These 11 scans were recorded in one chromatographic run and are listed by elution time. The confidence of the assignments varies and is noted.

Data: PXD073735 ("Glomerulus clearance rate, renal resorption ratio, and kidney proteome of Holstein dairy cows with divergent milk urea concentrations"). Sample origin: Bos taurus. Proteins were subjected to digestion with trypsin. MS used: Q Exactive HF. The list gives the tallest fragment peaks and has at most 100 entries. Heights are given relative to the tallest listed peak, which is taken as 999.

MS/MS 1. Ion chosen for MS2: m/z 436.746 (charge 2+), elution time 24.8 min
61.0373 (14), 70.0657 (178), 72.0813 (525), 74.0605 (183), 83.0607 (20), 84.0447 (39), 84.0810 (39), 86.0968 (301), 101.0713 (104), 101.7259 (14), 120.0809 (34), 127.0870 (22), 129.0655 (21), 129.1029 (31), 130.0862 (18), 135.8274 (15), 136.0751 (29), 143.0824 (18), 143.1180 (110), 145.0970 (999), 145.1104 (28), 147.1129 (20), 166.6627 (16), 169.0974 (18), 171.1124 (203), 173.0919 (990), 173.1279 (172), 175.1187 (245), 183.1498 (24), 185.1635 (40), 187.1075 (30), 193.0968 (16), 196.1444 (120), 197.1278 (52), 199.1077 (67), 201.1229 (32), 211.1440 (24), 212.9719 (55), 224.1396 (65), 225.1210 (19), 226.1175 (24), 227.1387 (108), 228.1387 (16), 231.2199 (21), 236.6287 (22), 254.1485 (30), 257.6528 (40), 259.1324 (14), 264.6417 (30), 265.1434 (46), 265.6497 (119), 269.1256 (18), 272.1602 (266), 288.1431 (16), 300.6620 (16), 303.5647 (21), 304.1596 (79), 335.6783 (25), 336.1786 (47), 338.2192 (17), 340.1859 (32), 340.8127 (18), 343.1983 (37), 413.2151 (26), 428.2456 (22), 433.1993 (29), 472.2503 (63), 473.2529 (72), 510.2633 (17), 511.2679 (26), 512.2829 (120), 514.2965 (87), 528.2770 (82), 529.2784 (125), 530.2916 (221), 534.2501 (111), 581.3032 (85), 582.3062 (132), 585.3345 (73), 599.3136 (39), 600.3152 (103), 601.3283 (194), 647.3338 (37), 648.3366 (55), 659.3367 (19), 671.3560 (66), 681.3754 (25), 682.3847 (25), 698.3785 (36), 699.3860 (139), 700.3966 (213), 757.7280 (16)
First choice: TAVAP[+15.9949]IER (toss-up, 45%)
Peak labels:
imm P	70.0657
imm V	72.0813
a_1	74.0605
imm E-18	84.0447
imm L/I	86.0968
int AV-28	143.1180
a_2	145.0970
int AV	171.1124
b_2	173.0919
y_1	175.1187
int P[+15.9949]I	227.1387
b_3-18	254.1485
y_4^2	265.6497
b_3	272.1602
y_2	304.1596
b_4	343.1983
y_4-18	512.2829
y_4	530.2916
y_5	601.3283
y_6-18	682.3847
y_6	700.3966

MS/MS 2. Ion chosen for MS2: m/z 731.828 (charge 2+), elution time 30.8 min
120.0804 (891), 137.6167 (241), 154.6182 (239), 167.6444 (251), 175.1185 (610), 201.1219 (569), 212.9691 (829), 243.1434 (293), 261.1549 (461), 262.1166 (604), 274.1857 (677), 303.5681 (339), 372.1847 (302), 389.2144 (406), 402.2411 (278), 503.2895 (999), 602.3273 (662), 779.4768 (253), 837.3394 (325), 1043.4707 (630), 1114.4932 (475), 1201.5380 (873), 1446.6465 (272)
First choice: FNSAN[-17.0265]DDNVTQVR (toss-up, 40%); FNSANDDN[-17.0265]VTQVR (long shot, 35%)
Peak labels, taking the likeliest candidate:
imm F	120.0804
y_1	175.1185
int VT	201.1219
b_2	262.1166
y_2	274.1857
y_3	402.2411
y_4	503.2895
y_9	1043.4707
y_10	1114.4932
y_11	1201.5380

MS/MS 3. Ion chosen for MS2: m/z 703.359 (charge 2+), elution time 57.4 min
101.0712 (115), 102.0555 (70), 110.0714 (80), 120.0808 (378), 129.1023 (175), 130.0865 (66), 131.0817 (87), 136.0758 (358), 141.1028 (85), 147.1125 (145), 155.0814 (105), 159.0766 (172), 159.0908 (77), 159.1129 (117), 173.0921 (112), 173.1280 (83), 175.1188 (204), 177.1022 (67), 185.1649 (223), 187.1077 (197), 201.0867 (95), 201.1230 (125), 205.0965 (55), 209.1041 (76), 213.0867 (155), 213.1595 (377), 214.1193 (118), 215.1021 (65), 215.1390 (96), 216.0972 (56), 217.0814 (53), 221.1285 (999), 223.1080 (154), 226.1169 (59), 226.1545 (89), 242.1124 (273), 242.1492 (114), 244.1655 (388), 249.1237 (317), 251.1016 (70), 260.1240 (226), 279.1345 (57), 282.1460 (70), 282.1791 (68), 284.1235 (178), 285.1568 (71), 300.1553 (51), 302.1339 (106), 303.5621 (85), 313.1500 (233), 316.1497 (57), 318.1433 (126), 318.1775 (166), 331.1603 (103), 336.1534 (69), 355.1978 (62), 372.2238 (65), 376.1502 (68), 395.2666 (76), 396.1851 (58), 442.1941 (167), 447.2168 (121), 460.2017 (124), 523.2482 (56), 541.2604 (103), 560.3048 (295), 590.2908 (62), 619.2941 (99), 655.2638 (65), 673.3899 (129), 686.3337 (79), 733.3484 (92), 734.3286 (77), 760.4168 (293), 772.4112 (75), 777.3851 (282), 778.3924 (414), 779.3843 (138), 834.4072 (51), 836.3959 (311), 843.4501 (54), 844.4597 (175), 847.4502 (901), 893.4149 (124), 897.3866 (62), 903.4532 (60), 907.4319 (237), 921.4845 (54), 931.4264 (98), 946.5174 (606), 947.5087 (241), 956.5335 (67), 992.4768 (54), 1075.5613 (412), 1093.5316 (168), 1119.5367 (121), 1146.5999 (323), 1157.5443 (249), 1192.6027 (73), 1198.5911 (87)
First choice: TGTAEVSSILEE[+14.0157]R (very likely, 85%)
Calculated mass: 1404.7096 Da
Share of listed intensity explained: 35%
Backbone bonds with an ion: 11 of 12
Protein match: ATP synthase F(1) complex subunit alpha, mitochondrial (ATP5F1A, P19483)
Residues the ladder does not order: T1-G2
Peak labels:
imm E	102.0555
a_2	131.0817
b_2	159.0766
y_1	175.1188
b_3-18	242.1124
b_3	260.1240
int AEV-18	282.1460
int TAE-18	284.1235
int AEV	300.1553
int TAE	302.1339
b_4-18	313.1500
int EVS	316.1497
y_2	318.1775
b_4	331.1603
b_5-18	442.1941
y_3	447.2168
b_5	460.2017
b_6-18	541.2604
y_4	560.3048
y_5	673.3899
y_6	760.4168
y_7	847.4502
y_8	946.5174
y_9	1075.5613
y_10	1146.5999

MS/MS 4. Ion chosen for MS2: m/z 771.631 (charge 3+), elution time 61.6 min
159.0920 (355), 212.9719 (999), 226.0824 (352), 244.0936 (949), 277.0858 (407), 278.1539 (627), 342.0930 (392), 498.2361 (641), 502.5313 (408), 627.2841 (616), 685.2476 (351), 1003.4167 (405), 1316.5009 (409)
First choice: DQN[+0.9840]GTWEM[+15.9949]ESNDNFEGYMK selected as M+1 (likely, 75%); DQNGTWEM[+15.9949]ESN[+0.9840]DNFEGYMK selected as M+1 (long shot, 10%)
Protein match: RBP2 protein (RBP2, A7MBG1)
Peak labels, taking the likeliest candidate:
imm W	159.0920
b_2-18	226.0824
b_2	244.0936
int EM[+15.9949]	277.0858
y_2	278.1539
b_3-17	342.0930
y_4	498.2361
y_5	627.2841
b_6-18	685.2476
y_8	1003.4167
y_11-17	1316.5009

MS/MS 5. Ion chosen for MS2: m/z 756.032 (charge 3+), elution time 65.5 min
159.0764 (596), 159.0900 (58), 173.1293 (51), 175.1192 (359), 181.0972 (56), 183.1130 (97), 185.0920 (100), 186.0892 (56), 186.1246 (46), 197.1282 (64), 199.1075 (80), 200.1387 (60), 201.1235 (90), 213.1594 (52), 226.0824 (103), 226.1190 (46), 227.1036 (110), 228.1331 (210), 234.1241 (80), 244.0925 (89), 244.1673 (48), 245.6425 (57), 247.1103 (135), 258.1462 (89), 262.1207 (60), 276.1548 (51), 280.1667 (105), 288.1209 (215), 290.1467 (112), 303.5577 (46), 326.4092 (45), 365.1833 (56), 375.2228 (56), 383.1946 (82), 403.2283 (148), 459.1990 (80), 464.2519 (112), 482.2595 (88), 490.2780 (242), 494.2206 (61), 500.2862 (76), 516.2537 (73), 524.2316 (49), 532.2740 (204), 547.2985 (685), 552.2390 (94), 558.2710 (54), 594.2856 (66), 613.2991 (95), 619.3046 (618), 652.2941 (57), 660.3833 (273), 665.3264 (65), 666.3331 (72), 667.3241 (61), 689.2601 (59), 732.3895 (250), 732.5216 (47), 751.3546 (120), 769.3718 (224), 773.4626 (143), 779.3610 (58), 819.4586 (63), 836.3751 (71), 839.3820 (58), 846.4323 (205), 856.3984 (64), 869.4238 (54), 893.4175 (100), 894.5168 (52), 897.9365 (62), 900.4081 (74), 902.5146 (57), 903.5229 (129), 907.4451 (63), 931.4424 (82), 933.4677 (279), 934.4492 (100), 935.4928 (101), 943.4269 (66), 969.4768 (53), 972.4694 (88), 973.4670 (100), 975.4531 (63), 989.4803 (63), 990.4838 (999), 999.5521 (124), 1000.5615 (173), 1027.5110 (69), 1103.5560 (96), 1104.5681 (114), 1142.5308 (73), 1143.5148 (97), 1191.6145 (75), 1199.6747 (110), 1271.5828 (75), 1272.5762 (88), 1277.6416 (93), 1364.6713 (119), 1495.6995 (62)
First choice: SAEPSPTVMSSSLGSNLSELDR selected as M+2 (near certain, 99%)
Calculated mass: 2263.0638 Da
Share of listed intensity explained: 54%
Backbone bonds with an ion: 15 of 21
Protein match: Paxillin (PXN, A0AAA9SQ71)
Residues the ladder does not order: S1-A2, P4-V8
Peak labels:
b_2	159.0764
int TV-28	173.1293
y_1	175.1192
int PT-18	181.0972
int TV-18	183.1130
int PS	185.0920
int PT	199.1075
int NL-28	200.1387
int TV	201.1235
int EP	227.1036
int NL	228.1331
int SLG	258.1462
b_3	288.1209
y_2	290.1467
int PSPT	383.1946
y_3	403.2283
int PSPTV	482.2595
y_4	532.2740
int PSPTVM	613.2991
y_5	619.3046
b_7-18	652.2941
y_6	732.3895
b_8-18	751.3546
b_8	769.3718
y_7	846.4323
b_9	900.4081
y_18-18^2	931.4424
y_8	933.4677
y_9-18	972.4694
y_9-17	973.4670
y_9	990.4838
y_10	1103.5560
y_10 iso1	1104.5681
b_12-18	1143.5148
y_12	1277.6416
y_13	1364.6713
y_14	1495.6995

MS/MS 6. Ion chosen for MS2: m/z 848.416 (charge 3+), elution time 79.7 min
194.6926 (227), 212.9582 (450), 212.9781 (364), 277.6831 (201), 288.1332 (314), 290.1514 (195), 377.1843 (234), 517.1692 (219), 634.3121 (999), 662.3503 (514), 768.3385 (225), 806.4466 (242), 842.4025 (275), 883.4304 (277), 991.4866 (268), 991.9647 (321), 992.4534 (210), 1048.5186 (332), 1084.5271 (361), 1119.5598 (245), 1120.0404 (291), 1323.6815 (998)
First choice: GTFAALSELHC[+71.0371]DKLHVDPENFK selected as M+1 (toss-up, 60%)
Peak labels:
b_3-18	288.1332
int FAA	290.1514
b_4	377.1843
y_5	634.3121
y_11-18^2	662.3503
p-17^3	842.4025
y_14^2	883.4304
y_16^2	991.4866
y_11-18	1323.6815

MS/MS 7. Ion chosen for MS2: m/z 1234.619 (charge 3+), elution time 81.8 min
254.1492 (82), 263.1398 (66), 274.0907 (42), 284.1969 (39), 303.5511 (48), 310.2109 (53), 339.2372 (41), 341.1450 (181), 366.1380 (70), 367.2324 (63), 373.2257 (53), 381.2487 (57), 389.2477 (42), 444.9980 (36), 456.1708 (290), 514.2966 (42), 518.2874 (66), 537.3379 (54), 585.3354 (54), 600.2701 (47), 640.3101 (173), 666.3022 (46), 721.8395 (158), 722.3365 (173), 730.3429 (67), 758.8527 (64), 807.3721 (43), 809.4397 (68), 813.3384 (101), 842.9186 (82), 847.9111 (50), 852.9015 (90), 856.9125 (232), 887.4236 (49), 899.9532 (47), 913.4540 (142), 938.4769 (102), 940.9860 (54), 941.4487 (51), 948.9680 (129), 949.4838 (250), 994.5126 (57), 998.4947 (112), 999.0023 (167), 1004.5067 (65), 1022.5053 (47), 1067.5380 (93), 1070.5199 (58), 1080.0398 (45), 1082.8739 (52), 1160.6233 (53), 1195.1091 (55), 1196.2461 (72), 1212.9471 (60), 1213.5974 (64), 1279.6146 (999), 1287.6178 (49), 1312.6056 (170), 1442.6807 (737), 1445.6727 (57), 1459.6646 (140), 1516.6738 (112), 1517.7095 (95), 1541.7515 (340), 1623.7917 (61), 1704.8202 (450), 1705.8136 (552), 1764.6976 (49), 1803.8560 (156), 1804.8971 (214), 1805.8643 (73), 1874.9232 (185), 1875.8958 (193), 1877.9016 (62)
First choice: DPQDPIM[+15.9949]KEEIFGPVLAVYVYPDEEYKETLR selected as M+2 (very likely, 95%)
Calculated mass: 3698.8066 Da
Share of listed intensity explained: 75%
Backbone bonds with an ion: 22 of 30
Protein match: Delta-1-pyrroline-5-carboxylate dehydrogenase, mitochondrial (ALDH4A1, A7YWE4)
Residues the ladder does not order: D1-Q3, P5-I6, P22-D23, Y26-K27, T29-R31
Peak labels:
int GPV	254.1492
int VY	263.1398
int VLA	284.1969
int PVL	310.2109
b_3	341.1450
int GPVL	367.2324
int PVLA	381.2487
y_3	389.2477
b_4	456.1708
y_4	518.2874
b_10^2	600.2701
y_10^2	640.3101
b_6	666.3022
y_11^2	721.8395
y_11^2 iso1	722.3365
b_12^2	730.3429
b_13^2	758.8527
b_14^2	807.3721
y_6	809.4397
b_7	813.3384
b_15-18^2	847.9111
y_13^2	852.9015
b_15^2	856.9125
b_16^2	913.4540
y_7	938.4769
b_8	941.4487
b_17^2	948.9680
y_16^2	994.5126
b_18^2	998.4947
b_18^2 iso1	999.0023
y_8	1067.5380
b_19^2	1080.0398
y_10	1279.6146
b_11	1312.6056
y_11	1442.6807
b_12	1459.6646
b_13	1516.6738
y_12	1541.7515
y_13	1704.8202
y_13 iso1	1705.8136
y_14	1803.8560
y_15	1874.9232

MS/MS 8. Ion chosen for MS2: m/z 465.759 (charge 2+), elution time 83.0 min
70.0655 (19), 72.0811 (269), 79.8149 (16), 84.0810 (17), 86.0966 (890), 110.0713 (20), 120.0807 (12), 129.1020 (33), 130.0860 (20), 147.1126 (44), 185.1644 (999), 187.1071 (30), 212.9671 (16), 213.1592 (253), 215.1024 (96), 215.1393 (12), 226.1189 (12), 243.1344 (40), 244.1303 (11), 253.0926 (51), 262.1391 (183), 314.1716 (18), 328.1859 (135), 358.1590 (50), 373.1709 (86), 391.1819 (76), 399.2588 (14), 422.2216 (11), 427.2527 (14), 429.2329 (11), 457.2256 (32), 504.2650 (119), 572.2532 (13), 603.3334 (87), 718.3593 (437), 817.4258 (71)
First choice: LVDVLEDK (near certain, 99%)
Calculated mass: 929.5070 Da
Share of listed intensity explained: 96%
Backbone bonds with an ion: 7 of 7
Residues the ladder does not order: none
Peak labels:
imm V	72.0811
imm K-17	84.0810
imm L/I	86.0966
y_1-18	129.1020
y_1-17	130.0860
y_1	147.1126
a_2	185.1644
int VD-28	187.1071
b_2	213.1592
int VD	215.1024
int LE-28	215.1393
int LE	243.1344
y_2-18	244.1303
y_2	262.1391
int VDV	314.1716
b_3	328.1859
int LED	358.1590
y_3-18	373.1709
y_3	391.1819
a_4	399.2588
b_4	427.2527
int DVLE	457.2256
y_4	504.2650
y_5	603.3334
y_6	718.3593
y_7	817.4258

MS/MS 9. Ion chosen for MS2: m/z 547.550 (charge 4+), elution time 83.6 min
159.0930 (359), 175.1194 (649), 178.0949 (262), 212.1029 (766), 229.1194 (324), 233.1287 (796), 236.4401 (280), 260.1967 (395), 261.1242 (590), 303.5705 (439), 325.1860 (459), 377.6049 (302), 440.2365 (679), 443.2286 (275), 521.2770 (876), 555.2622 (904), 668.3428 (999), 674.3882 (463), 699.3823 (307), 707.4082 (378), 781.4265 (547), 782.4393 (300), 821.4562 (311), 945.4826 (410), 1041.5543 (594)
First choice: FKLGLDFPNLPYLIDGAHR selected as M+1 (very likely, 90%)
Calculated mass: 2185.1684 Da
Share of listed intensity explained: 71%
Backbone bonds with an ion: 8 of 18
Residues the ladder does not order: F1-D6, P8-L10, P11-Y12, G16-H18
Peak labels:
y_1	175.1194
int PN	212.1029
int LD	229.1194
int PY-28	233.1287
int PY	261.1242
int PNL	325.1860
y_4	440.2365
y_9^2	521.2770
y_5	555.2622
y_6	668.3428
b_6	674.3882
y_7	781.4265
b_7	821.4562
y_9	1041.5543

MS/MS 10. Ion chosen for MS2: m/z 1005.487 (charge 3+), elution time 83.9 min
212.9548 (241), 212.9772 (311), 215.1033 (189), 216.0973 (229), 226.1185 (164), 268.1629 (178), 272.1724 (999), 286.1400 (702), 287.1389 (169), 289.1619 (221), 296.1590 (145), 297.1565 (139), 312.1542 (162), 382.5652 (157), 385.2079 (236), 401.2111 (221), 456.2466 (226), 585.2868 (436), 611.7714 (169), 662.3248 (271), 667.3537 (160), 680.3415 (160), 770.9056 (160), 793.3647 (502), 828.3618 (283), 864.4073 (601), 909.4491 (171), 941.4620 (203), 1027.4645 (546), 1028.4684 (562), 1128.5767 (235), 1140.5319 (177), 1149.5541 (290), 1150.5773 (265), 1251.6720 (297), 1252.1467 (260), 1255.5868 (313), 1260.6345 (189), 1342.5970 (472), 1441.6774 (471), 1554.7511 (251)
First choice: DVAVAELSQQGC[+71.0371]SVIVSDLYAMNFEPR selected as M+2 (very likely, 95%)
Calculated mass: 3011.4369 Da
Share of listed intensity explained: 61%
Backbone bonds with an ion: 16 of 26
Protein match: Ribosyldihydronicotinamide dehydrogenase [quinone] (NQO2, Q3SZT2)
Residues the ladder does not order: D1-V2, L7-V14, N23-F24, P26-R27
Peak labels:
b_2	215.1033
int SQ	216.0973
y_2	272.1724
b_3	286.1400
b_4	385.2079
y_3	401.2111
b_5	456.2466
b_6	585.2868
y_5	662.3248
y_6	793.3647
y_7	864.4073
y_8	1027.4645
y_8 iso1	1028.4684
y_9	1140.5319
y_10	1255.5868
y_11	1342.5970
y_12	1441.6774
y_13	1554.7511

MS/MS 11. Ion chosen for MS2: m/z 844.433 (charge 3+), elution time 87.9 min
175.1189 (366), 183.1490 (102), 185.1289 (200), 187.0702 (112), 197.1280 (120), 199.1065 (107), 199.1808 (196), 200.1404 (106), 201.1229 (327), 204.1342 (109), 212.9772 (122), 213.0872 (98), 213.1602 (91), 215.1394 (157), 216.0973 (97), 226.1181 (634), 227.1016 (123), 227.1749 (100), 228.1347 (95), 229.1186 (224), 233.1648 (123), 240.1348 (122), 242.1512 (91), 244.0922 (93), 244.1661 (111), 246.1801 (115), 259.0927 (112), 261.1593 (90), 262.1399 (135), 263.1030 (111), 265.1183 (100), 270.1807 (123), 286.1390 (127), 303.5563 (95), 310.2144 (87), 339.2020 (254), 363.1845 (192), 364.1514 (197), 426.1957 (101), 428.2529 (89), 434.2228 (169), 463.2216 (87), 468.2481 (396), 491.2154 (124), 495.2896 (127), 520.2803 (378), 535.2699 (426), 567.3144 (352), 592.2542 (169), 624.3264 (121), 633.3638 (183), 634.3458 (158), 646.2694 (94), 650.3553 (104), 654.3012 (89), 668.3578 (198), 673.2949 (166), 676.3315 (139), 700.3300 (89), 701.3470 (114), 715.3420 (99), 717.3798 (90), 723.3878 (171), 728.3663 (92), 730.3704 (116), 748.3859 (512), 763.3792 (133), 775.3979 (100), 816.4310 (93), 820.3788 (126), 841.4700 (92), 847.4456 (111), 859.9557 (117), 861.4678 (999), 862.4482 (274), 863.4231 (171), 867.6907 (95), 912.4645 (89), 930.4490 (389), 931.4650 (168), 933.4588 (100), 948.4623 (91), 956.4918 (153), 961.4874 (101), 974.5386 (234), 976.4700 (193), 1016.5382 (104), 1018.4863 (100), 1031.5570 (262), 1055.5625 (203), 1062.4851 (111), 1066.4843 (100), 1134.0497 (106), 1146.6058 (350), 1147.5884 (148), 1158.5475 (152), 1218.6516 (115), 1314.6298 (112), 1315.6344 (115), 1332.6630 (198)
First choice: GVPQIEVTFDIDAN[+0.9840]GILNVTATDK (near certain, 98%)
Calculated mass: 2530.2803 Da
Share of listed intensity explained: 34%
Backbone bonds with an ion: 14 of 23
Residues the ladder does not order: G1-I5, V7-D10, D12-A13, D23-K24
Peak labels:
int AN[+0.9840]G	244.0922
y_2	262.1399
int N[+0.9840]GI	286.1390
int PQI	339.2020
y_3	363.1845
int TFD	364.1514
y_4	434.2228
int FDID	491.2154
b_5	495.2896
y_5	535.2699
int PQIEV	567.3144
b_6	624.3264
y_6	634.3458
int PQIEVT	668.3578
y_14^2	723.3878
y_7-18	730.3704
y_7	748.3859
y_8	861.4678
y_9	974.5386
y_10	1031.5570
y_11	1146.6058
y_13-18	1314.6298
y_13-17	1315.6344
y_13	1332.6630